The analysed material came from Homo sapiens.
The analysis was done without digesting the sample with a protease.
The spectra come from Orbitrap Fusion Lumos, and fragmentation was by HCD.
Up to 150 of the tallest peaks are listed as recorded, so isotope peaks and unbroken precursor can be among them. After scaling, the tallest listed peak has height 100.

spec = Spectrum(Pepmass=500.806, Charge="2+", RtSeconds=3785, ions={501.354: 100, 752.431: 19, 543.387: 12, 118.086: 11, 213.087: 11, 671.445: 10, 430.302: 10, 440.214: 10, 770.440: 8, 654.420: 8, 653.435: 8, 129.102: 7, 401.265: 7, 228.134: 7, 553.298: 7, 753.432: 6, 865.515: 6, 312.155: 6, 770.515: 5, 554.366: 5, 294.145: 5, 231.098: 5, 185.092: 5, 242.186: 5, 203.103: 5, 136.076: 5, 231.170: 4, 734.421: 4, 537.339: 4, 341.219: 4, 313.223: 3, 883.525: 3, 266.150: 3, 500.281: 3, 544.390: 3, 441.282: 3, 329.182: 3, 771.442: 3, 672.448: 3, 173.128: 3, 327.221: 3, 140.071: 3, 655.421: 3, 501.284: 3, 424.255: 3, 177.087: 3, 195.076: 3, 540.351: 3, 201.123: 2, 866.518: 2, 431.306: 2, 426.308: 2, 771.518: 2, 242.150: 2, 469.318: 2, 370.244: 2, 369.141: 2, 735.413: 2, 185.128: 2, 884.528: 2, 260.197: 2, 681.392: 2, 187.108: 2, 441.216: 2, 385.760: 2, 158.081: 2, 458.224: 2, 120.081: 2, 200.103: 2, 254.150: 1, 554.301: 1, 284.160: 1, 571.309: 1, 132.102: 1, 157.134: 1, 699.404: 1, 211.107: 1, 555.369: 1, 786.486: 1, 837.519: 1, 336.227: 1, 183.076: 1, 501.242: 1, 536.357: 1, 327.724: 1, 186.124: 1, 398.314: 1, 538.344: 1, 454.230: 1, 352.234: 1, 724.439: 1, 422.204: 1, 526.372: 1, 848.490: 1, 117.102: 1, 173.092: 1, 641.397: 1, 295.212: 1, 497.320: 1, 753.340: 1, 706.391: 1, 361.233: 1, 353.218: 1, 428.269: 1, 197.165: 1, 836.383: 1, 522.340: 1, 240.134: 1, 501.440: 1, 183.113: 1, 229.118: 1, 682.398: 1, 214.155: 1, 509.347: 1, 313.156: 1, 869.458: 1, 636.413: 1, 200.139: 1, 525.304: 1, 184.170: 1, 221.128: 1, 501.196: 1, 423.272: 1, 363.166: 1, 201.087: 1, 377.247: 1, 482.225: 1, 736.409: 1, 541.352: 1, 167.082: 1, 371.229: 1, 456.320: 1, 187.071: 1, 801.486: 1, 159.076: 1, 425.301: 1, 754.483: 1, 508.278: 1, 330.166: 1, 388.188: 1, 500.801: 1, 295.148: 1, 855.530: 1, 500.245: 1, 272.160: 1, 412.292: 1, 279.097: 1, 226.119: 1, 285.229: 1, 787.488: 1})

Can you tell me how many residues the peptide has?
The peptide has 9 residues.

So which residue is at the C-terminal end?
V, that is, valine.

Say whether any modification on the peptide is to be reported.
The answer is no.

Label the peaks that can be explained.
y(1)+ 118.09 | y(2)+ 231.17 | y(4)+ 430.30 | y(5)+ 543.39 | y(6)+ 671.45 | y(6)++ 336.23 | y(7)+ 770.52 | y(7)++ 385.76 | b(2)+ 231.10 | b(3)+ 330.17 | b(4)+ 458.22 | b(5)+ 571.31 | b(6)+ 699.40 | b(7)+ 770.44 | b(8)+ 883.53 | y(4)-H2O+ 412.29 | y(6)-NH3+ 654.42 | y(7)-NH3++ 377.25 | b(2)-H2O+ 213.09 | b(3)-H2O+ 312.16 | b(4)-H2O+ 440.21 | b(5)-H2O+ 553.30 | b(6)-H2O+ 681.39 | b(7)-H2O+ 752.43 | b(8)-H2O+ 865.52 | a(2)+ 203.10 | a(8)+ 855.53 | internal AL-CO 157.13 | internal TV-CO 173.13 | internal TV-H2O 183.11 | internal AL 185.13 | internal KA 200.14 | internal TV 201.12 | internal QL-CO 214.16 | internal VQ 228.13 | internal QL 242.15 | internal LK 242.19 | internal LKA 313.22 | internal TVQ 329.18 | internal VQL 341.22 | internal QLK 370.24 | internal LKAL 426.31 | internal QLKA 441.28 | b(3)-H2O+ 13C 313.16 | y(4)+ 13C 431.31 | b(4)-H2O+ 13C 441.22 | y(5)+ 13C 544.39 | b(5)-H2O+ 13C 554.30 | y(6)-NH3+ 13C 655.42 | y(6)+ 13C 672.45 | b(6)-H2O+ 13C 682.40 | b(7)-H2O+ 13C 753.43 | b(7)+ 13C 771.44 | y(7)+ 13C 771.52 | b(8)-H2O+ 13C 866.52 | b(8)+ 13C 884.53

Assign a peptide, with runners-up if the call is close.
ETVQLKALV, probability 99%